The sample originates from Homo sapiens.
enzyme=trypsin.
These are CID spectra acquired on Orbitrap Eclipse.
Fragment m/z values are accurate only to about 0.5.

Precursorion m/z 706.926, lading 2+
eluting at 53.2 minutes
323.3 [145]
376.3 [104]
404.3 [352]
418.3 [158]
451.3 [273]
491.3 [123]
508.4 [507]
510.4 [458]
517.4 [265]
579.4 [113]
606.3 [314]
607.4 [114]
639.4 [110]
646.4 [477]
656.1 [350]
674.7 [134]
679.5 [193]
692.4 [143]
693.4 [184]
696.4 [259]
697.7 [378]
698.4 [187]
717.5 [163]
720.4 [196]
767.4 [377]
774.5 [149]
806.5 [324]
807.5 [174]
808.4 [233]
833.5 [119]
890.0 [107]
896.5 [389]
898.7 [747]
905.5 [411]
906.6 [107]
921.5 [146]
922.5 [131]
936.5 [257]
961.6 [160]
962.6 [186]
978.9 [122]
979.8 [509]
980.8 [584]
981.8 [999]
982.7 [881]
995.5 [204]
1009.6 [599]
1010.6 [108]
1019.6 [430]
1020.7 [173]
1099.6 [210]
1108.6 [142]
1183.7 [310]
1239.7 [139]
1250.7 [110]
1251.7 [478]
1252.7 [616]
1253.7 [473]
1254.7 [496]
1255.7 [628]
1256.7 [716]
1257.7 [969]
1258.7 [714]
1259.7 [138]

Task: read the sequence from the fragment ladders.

The precursor at m/z 706.926, charge 2+, has a neutral mass of 1411.837 Da.

y series, reading in from the C-terminus, initial value water plus a proton (19.018):
y1 451.3: +432.3 = K(+304.21)
y2 508.4: +57.1 = G
y3 639.4: +131.0 = M
y4 696.4: +57.0 = G
y5 767.4: +71.0 = A
y6 896.5: +129.1 = E
y7 1009.6: +113.1 = L/I
Last y -> MH+ (whole peptide): 403.2 = V with the terminal +304.21

b series, read from the N-terminus, starting from a proton (1.007):
b1 404.3: +403.3 = V with the terminal +304.21
b2 517.4: +113.1 = L/I
b3 646.4: +129.0 = E
b4 717.5: +71.1 = A
b5 774.5: +57.0 = G
b6 905.5: +131.0 = M
b7 962.6: +57.1 = G
Last b ion to whole peptide (MH+, less water): 432.2 = K(+304.21)

The matched peptide reads (tmtpro)-VLEAGMGK(tmtpro) and has a calculated mass of 1411.835 Da. Telling L from I takes more than these masses.

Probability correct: 0.95
Matched peaks:
| m/z | ion |
|---|---|
| 451.3 | y1 |
| 508.4 | y2 |
| 639.4 | y3 |
| 696.4 | y4 |
| 767.4 | y5 |
| 896.5 | y6 |
| 1009.6 | y7 |
| 404.3 | b1 |
| 517.4 | b2 |
| 646.4 | b3 |
| 717.5 | b4 |
| 774.5 | b5 |
| 905.5 | b6 |
| 962.6 | b7 |
| 491.3 | y2-NH3 |
| 376.3 | a1 |
| 697.7 | precursor-H2O^2 |
| 906.6 | b6 13C |
| 1010.6 | y7 13C |